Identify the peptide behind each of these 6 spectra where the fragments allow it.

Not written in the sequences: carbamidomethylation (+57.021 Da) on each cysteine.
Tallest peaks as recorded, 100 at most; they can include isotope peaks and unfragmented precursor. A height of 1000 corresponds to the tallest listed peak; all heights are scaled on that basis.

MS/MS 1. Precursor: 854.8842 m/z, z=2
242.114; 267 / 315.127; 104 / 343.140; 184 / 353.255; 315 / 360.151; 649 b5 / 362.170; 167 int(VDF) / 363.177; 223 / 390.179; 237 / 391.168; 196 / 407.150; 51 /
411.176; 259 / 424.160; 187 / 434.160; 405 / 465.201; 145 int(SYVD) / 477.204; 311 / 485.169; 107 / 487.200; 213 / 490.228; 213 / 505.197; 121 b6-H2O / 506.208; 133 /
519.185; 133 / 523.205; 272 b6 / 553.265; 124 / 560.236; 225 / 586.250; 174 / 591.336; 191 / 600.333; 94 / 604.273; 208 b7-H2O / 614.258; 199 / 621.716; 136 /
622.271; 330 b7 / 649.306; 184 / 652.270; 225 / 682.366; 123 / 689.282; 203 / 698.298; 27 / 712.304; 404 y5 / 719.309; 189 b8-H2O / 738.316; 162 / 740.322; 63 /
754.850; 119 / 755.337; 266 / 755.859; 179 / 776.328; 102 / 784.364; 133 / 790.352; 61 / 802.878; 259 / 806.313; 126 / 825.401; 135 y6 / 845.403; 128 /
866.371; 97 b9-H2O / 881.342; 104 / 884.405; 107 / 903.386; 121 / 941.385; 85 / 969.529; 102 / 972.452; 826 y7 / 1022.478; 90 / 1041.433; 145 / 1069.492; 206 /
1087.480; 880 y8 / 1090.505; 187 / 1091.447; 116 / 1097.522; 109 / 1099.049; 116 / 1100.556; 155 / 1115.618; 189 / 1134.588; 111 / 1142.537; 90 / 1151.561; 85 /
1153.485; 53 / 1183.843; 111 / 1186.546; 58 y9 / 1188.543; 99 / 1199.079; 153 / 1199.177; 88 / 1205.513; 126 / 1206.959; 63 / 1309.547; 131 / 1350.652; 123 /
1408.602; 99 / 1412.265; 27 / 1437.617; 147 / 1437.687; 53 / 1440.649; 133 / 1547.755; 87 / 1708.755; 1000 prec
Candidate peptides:
1) SGGASYVDFLCHMHK (good)

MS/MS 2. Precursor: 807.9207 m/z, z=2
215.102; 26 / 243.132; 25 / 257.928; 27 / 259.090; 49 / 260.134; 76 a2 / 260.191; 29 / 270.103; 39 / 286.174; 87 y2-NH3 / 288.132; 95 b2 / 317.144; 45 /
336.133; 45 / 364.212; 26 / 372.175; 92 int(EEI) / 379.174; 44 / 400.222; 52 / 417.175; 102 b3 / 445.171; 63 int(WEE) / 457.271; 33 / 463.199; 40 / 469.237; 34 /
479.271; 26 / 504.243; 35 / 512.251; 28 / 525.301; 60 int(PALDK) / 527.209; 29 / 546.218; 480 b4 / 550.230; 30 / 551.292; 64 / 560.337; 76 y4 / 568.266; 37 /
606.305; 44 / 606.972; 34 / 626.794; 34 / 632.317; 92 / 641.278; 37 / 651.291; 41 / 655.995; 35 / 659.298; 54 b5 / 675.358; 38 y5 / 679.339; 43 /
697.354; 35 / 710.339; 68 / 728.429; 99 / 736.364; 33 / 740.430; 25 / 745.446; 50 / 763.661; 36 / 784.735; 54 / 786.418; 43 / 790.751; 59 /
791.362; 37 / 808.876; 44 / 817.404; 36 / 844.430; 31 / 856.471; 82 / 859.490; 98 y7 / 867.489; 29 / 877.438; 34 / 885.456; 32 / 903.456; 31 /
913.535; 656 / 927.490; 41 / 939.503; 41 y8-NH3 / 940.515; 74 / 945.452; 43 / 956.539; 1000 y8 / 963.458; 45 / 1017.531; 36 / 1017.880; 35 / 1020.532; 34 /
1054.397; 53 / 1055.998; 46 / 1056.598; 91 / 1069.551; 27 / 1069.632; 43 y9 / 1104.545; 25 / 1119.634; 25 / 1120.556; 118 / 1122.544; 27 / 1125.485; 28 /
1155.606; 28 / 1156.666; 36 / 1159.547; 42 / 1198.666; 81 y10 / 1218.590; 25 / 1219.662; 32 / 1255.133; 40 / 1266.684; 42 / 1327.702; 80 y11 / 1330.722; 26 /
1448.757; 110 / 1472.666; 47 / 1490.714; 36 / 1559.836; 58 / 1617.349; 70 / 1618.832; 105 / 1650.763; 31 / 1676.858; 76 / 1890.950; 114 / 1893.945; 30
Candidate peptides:
1) TWEEIPALDKELK(carb) (tentative)
2) TWEEIPALDK(carb)ELK (tentative)

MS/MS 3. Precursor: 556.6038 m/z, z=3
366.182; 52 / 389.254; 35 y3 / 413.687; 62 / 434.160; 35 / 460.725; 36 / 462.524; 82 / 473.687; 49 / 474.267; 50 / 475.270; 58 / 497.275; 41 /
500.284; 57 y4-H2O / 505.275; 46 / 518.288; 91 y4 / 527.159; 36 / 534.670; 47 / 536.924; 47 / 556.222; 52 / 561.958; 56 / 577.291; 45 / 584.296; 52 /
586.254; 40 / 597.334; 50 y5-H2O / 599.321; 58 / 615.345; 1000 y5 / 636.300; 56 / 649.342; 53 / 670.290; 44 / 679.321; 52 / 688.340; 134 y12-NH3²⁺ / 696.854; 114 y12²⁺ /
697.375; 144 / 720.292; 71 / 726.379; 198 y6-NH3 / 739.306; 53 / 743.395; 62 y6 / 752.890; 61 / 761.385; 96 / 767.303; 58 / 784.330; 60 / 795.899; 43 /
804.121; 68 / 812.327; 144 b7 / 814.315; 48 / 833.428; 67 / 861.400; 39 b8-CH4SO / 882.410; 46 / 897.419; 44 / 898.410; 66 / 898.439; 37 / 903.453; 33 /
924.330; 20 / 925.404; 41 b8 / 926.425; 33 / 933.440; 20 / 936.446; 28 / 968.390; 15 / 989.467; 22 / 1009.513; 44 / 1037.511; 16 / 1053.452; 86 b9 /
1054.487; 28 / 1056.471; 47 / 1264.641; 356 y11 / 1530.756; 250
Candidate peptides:
1) M(ox)QQVEASLQPETLR + a sodium ion in place of a proton (+21.982 Da) (site open) (good)

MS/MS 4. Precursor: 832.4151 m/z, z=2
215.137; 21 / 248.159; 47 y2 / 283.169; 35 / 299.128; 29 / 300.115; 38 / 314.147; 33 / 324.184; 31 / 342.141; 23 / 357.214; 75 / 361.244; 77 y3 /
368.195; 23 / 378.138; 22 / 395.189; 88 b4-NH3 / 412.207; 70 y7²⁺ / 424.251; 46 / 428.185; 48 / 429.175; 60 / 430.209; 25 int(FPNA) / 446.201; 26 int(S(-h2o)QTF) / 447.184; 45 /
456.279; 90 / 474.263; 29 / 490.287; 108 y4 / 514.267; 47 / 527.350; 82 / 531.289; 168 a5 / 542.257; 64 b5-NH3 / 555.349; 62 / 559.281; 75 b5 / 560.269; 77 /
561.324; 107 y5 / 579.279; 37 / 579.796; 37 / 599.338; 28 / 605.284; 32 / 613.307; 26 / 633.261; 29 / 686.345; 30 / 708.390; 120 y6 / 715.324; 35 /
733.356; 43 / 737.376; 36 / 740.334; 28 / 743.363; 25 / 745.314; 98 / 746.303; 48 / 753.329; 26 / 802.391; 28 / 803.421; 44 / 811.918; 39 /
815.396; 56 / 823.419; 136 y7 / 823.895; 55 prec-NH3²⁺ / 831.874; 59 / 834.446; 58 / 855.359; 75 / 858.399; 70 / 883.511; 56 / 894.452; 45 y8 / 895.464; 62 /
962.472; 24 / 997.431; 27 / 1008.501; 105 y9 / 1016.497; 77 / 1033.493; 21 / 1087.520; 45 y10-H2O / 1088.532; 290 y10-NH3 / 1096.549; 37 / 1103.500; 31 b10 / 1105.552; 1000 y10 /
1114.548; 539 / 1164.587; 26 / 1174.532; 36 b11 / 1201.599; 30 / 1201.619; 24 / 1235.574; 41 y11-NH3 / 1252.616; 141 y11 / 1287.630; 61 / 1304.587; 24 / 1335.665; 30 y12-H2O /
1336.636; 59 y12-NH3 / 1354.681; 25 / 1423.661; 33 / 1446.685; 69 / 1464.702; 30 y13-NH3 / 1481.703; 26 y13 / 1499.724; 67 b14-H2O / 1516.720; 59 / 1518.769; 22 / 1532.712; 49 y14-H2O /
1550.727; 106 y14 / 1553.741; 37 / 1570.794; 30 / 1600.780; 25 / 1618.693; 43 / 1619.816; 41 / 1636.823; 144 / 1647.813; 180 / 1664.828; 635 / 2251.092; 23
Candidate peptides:
1) LS(-h2o)QTFPNADFAEITK (tentative)
2) LSQT(-h2o)FPNADFAEITK (tentative)

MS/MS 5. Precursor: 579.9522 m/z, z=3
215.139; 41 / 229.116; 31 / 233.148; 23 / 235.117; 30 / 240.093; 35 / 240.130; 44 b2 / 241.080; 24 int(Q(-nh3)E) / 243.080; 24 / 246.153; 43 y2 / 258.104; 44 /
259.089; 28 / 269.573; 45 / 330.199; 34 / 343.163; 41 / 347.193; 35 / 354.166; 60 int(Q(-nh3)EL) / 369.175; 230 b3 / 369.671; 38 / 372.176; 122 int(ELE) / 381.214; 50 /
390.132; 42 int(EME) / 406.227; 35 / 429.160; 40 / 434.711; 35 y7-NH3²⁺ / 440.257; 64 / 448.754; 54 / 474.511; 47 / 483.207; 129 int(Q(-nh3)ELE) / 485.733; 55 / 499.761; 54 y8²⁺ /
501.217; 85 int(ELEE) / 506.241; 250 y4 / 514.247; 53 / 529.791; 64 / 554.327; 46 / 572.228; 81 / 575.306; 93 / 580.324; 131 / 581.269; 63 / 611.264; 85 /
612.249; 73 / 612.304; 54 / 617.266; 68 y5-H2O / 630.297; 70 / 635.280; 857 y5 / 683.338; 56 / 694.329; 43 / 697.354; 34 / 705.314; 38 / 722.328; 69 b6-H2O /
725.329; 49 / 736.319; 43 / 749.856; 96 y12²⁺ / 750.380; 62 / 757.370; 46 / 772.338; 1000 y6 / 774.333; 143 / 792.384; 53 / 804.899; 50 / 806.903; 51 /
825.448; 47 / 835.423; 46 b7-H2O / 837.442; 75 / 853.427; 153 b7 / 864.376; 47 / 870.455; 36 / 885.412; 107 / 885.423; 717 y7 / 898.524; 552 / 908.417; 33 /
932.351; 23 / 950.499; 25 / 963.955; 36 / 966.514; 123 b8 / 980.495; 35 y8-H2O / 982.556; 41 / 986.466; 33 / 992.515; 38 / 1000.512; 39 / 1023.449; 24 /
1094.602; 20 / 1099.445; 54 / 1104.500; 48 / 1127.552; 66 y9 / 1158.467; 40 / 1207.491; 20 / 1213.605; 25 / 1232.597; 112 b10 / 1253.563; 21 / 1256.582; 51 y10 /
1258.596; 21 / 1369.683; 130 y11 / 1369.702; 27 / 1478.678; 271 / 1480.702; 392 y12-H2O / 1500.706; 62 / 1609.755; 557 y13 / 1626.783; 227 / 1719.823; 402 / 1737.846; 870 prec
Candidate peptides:
1) KQ(-nh3)ELEEILHEMEAR (tentative)

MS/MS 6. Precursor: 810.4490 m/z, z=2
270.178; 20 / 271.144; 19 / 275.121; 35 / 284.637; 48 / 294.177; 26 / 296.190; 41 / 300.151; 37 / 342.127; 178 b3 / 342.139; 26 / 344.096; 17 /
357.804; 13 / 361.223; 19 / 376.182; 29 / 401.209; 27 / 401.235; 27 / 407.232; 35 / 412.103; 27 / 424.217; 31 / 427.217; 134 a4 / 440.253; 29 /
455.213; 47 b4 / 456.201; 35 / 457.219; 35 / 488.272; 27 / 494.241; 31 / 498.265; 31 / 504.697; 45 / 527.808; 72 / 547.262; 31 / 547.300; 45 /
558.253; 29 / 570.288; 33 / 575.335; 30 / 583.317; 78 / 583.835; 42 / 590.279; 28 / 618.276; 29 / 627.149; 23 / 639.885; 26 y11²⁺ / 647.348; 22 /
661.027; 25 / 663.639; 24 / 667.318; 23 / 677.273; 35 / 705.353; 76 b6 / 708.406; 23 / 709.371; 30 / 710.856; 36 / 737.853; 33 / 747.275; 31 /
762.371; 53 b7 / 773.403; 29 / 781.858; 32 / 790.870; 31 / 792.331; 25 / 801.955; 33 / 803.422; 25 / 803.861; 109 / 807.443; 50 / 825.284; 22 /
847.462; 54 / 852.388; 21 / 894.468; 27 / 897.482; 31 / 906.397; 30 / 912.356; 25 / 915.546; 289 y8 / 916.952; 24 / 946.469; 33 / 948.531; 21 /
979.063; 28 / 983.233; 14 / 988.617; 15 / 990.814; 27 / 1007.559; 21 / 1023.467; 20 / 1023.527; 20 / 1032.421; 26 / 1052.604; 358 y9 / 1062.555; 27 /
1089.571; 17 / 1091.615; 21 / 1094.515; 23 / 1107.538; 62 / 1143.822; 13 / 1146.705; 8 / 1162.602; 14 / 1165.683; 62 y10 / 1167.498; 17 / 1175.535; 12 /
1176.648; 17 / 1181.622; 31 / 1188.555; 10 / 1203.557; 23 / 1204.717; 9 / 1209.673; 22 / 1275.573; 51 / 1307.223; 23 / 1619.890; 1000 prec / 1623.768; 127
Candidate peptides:
1) (+26)-EADIIHGVMNLLIR (tentative)

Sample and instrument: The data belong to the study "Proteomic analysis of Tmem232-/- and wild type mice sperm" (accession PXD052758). The biological source of the sample is Mus musculus. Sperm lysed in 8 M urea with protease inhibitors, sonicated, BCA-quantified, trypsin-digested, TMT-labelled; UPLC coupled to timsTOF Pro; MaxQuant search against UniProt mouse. The proteins were cleaved with trypsin. Spectra from timsTOF Pro. Charge deconvolution was applied to those fragments whose charge was readable.